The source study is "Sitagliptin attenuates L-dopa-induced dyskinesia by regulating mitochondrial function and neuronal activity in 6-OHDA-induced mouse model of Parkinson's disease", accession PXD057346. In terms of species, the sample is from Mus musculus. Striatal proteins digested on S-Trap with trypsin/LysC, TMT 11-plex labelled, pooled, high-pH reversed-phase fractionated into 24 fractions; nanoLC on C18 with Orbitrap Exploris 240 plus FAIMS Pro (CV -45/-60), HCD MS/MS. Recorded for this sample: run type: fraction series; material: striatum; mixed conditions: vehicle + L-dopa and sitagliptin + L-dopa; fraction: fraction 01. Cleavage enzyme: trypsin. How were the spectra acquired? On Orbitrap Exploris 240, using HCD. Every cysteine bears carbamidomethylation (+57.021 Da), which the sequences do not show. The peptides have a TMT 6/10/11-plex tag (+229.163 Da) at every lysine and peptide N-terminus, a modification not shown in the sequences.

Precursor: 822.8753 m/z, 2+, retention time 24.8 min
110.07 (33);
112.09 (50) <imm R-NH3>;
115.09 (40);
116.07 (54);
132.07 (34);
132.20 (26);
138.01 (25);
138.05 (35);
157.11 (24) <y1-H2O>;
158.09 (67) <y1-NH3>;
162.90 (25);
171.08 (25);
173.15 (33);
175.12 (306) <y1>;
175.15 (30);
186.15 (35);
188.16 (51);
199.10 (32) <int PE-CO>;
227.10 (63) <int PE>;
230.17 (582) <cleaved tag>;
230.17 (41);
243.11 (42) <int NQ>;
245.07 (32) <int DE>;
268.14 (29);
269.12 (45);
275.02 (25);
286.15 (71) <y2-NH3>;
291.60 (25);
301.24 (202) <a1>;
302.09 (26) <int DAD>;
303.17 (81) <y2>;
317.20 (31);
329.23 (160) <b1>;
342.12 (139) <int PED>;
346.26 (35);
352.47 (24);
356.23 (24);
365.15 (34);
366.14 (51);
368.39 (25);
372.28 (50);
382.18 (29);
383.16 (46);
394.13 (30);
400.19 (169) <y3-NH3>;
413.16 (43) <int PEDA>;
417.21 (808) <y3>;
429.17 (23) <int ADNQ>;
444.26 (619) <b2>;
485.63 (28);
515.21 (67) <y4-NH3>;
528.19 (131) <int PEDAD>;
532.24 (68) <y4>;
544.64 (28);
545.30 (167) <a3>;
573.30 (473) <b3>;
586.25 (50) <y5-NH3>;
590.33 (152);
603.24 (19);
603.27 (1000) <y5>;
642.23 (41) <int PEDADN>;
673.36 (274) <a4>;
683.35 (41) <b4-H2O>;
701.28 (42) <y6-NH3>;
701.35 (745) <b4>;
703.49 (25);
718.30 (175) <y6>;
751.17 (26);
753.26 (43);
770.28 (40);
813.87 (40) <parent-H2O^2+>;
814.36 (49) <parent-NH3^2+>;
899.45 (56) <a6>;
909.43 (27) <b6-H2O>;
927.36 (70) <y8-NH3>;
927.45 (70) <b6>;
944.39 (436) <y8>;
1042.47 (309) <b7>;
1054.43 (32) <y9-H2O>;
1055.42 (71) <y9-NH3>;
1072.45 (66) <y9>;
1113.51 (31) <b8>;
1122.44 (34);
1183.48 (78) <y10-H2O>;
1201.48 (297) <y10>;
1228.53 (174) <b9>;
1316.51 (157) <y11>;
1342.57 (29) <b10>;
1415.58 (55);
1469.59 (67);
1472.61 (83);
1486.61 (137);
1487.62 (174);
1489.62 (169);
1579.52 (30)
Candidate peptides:
#1 VDEQPEDADNQR 99%
Monoisotopic mass: 1643.7590 Da
Precursor error: -13.9 ppm
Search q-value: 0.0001
Organism: Mus musculus
Precursor neutral mass: 1643.736 Da
Stretches of unproven order: P5-E6